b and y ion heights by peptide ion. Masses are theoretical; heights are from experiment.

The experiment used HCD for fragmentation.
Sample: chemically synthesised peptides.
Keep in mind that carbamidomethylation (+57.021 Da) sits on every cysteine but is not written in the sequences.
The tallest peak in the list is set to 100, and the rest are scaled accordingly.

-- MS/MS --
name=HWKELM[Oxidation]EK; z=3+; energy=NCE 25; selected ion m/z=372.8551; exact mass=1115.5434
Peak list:
	147.113/100 [y1]
	226.624/12 [b3 2+]
	276.155/24 [y2]
	291.145/80 [b4 2+]
	324.146/72 [b2]
	347.687/30 [b5 2+]
	397.210/9 [y6 2+]
	423.191/64 [y3]
	452.240/27 [b3]
	485.726/48 [b7 2+]
	490.250/86 [y7 2+]
	536.275/79 [y4]
	581.283/20 [b4]
	665.317/63 [y5]
	793.412/12 [y6]

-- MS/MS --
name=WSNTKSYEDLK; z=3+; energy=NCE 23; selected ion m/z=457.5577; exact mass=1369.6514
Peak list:
	147.113/8 [y1]
	260.197/66 [y2]
	274.119/6 [b2]
	375.224/3 [y3]
	377.685/3 [y6 2+]
	441.732/2 [y7 2+]
	489.209/1 [b4]
	492.256/5 [y8 2+]
	504.266/7 [y4]
	549.277/23 [y9 2+]
	556.238/18 [b9 2+]
	592.793/100 [y10 2+]
	612.780/6 [b10 2+]
	667.330/6 [y5]
	754.362/14 [y6]
	882.457/1 [y7]

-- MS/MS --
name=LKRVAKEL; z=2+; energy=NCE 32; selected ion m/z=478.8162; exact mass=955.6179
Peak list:
	132.102/15 [y1]
	242.186/2 [b2]
	261.145/3 [y2]
	348.748/40 [b6 2+]
	389.239/6 [y3]
	398.287/9 [b3]
	413.269/100 [b7 2+]
	422.274/52 [y7 2+]
	460.277/2 [y4]
	497.356/5 [b4]
	568.393/23 [b5]
	696.488/68 [b6]
	715.446/13 [y6]
	825.531/16 [b7]
	843.541/27 [y7]